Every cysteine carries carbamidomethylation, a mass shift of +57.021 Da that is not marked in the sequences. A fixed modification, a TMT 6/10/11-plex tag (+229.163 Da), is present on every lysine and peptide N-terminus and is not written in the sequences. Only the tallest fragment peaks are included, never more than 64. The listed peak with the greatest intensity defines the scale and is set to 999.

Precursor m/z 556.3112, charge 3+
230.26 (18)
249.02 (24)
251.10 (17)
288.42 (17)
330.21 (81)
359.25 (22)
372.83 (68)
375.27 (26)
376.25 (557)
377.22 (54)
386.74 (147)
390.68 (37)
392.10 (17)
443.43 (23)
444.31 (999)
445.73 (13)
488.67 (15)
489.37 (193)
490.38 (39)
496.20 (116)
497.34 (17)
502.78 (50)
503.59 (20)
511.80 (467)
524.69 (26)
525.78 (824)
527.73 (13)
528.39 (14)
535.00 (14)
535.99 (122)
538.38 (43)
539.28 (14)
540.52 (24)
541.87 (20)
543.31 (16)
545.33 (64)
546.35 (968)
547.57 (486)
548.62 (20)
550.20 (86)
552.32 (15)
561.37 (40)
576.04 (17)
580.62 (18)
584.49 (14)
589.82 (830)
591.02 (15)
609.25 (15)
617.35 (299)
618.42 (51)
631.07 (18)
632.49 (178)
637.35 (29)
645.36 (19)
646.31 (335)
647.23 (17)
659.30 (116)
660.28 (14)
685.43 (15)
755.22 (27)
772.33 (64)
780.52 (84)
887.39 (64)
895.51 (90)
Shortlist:
#1 EHYIDYAGLK, probability 0.99
Elemental formula: C72[13C]8H121N15[15N]2O21
Precursor error: -0.9 ppm
Share of listed intensity explained: 75%
Protein: Divalent Anion:Na+ Symporter (PAPYR_5273, A0ABQ8UK20)
Protein's organism: Paratrimastix pyriformis
Measured neutral mass: 1665.912 Da
Residues whose order the peaks leave open: E1-H2
Fragment matches:
376.25  y1
489.37  y2
546.35  y3
617.35  y4
780.52  y5
390.68  y5^2
895.51  y6
496.20  b2
659.30  b3
330.21  b3^2
772.33  b4
386.74  b4^2
887.39  b5
444.31  b5^2
525.78  b6^2
561.37  b7^2
589.82  b8^2
646.31  b9^2
637.35  b9-H2O^2
550.20  precursor-H2O^3
377.22  y1+i
490.38  y2+i
497.34  b2+i
618.42  y4+i
660.28  b3+i

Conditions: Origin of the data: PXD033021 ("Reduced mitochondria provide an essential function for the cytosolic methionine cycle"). The sample comes from Paratrimastix pyriformis. Sample conditions: material: cells; tmt channels: differential centrifugation subcellular fractions (LOPIT). The sample was digested using trypsin. Peptides were fragmented with CID and the spectra were recorded on Orbitrap Fusion. Fragments were measured at unit resolution, so match them within 0.5 m/z.